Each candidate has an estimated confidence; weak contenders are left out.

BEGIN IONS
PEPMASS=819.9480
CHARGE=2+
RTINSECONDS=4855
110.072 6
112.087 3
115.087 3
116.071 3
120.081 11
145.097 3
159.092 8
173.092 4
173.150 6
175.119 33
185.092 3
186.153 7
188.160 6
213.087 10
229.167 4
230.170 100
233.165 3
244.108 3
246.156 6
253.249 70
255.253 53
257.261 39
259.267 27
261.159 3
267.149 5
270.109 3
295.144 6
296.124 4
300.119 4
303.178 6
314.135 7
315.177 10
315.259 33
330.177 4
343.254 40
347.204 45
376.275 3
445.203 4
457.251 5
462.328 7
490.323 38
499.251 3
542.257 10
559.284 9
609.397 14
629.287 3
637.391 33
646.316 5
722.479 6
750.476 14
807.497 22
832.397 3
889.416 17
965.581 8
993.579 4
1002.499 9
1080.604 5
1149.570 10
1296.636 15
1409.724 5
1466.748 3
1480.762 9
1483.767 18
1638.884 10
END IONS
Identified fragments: 175.119 [y1 +R]; 246.156 [y2 +A]; 347.204 [y3 +T]; 559.284 [y5 +PD]; 646.316 [y6 +S]; 832.397 [y7 +W]; 889.416 [y8 +G]; 1002.499 [y9 +I]; 1149.570 [y10 +F]; 1296.636 [y11 +F]; 343.254 [b1 +[+229.1629]-I]; 490.323 [b2 +F]; 637.391 [b3 +F]; 750.476 [b4 +I]; 807.497 [b5 +G]; 993.579 [b6 +W]; 1080.604 [b7 +S]; 330.177 [y3-NH3]; 542.257 [y5-NH3]; 629.287 [y6-NH3]; 315.259 [a1]; 462.328 [a2]; 609.397 [a3]; 722.479 [a4]; 965.581 [a6]; 1638.884 [parent]; 145.097 [int. TA-CO]; 173.092 [int. TA]; 185.092 [int. SP]; 213.087 [int. PD]; 233.165 [int. FI-CO]; 244.108 [int. GW]; 261.159 [int. FI]; 267.149 [int. FF-CO]; 295.144 [int. FF]; 296.124 [int. PDT-H2O]; 300.119 [int. SPD]; 314.135 [int. PDT]; 112.087 [immonium R-NH3]; 120.081 [immonium F]; 159.092 [immonium W]; 230.170 [intact tag]
First choice: [+229.1629]-IFFIGWSPDTAR
Confidence: 99%
Theoretical neutral mass: 1637.8769 Da
Precursor mass error: +2.8 ppm
Matched intensity: 67%
Backbone bonds with an ion: 10 of 11
Protein match: Actin-depolymerizing factor 2 (KIW84_014675, A0A9D5BNR1)
Position in protein: 92-103
Species: Pisum sativum
Residues the ladder does not order: P8-D9

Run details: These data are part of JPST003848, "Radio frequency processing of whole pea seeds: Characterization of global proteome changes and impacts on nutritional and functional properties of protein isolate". The biological material was derived from Lathyrus oleraceus subsp. oleraceus. The sample: material: seed protein isolate. For digestion, trypsin was used. MS instrument: Q Exactive.